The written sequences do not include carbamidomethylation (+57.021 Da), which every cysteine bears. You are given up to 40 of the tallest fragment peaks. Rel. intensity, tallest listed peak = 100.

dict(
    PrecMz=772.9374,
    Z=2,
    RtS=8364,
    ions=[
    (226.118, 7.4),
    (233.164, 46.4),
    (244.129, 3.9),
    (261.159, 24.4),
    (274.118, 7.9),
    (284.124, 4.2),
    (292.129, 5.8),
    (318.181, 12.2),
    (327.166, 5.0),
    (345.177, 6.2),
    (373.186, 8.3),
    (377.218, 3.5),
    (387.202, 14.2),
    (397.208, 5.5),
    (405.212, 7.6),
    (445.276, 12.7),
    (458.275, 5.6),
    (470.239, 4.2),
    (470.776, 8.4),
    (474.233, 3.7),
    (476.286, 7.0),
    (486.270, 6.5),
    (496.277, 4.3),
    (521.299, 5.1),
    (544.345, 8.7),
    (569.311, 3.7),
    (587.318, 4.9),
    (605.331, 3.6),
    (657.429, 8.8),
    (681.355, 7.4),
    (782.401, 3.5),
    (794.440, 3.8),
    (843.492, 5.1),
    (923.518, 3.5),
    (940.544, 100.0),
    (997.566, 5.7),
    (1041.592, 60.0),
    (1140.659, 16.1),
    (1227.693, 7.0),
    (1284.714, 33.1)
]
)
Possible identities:
* LFGSVTPADIVNALK (99%)
Molecular formula: C71H117N17O21
Theoretical neutral mass: 1543.8610 Da
Mass error: -0.5 ppm
Share of listed intensity explained: 88%
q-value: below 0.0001
Protein: Large ribosomal subunit protein bL9 (rplI, O67830)
Taxon: Aquifex aeolicus
Observed mass: 1543.860 Da
Stretches of unproven order: L1-F2, A8-D9, N12-K15
Matched peaks:
- internal-GSV-H2O, 226.118
- a_2, 233.164
- internal-GSV, 244.129
- b_2, 261.159
- internal-FGS-H2O, 274.118
- internal-PAD, 284.124
- internal-FGS, 292.129
- b_3, 318.181
- internal-GSVT, 345.177
- a_4, 377.218
- b_4-H2O, 387.202
- internal-PADI, 397.208
- b_4, 405.212
- y_4, 445.276
- y_9(2+), 470.776
- b_5-H2O, 486.270
- internal-PADIV, 496.277
- y_10(2+), 521.299
- y_5, 544.345
- b_6-H2O, 587.318
- b_6, 605.331
- y_6, 657.429
- y_8, 843.492
- y_9-NH3, 923.518
- y_9, 940.544
- y_10, 1041.592
- y_11, 1140.659
- y_12, 1227.693
- y_13, 1284.714

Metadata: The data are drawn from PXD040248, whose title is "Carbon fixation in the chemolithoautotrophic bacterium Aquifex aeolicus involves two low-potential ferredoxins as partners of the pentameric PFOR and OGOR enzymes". Source organism: Aquifex aeolicus. Sample details: strain: VF5; material: cells; medium: SME mineral medium with thiosulfate under H2/CO2; time: late exponential phase; extract: total protein extract (5% SDS), S-Trap digestion. The digestion used trypsin. The instrument in this experiment was Q Exactive; ions were fragmented by HCD.